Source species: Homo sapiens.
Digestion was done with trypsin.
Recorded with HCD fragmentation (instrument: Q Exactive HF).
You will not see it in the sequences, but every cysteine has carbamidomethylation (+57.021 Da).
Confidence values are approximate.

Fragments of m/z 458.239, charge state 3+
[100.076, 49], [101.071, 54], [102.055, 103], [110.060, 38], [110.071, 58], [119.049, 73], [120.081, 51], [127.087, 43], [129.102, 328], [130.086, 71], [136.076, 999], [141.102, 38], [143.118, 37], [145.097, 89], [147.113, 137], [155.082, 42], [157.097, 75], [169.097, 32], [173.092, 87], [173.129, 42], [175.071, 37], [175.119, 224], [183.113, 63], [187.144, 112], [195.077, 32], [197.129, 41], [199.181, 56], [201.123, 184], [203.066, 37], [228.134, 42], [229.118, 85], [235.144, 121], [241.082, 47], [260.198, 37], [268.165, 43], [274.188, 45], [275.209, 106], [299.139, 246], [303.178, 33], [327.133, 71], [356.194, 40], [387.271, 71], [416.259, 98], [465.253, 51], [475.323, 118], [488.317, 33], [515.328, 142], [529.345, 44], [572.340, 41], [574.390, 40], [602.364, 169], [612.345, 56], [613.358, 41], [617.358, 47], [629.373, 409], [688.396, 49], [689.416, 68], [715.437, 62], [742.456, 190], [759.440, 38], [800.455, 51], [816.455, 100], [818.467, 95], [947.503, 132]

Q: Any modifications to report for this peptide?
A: No modifications to list.

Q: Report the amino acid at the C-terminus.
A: Residue: lysine (K).

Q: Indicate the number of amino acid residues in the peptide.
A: A total of 11 residues.

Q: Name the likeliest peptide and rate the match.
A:
- YYVEEDVSIKK	very high, 99%

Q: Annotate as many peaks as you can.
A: 147.113 (y1), 275.209 (y2), 475.323 (y4), 574.390 (y5), 689.416 (y6), 818.467 (y7), 947.503 (y8), 327.133 (b2), 129.102 (y1-H2O), 130.086 (y1-NH3), 800.455 (y7-H2O), 465.253 (y8-H2O++), 299.139 (a2), 102.055 (imm(E)), 136.076 (imm(Y))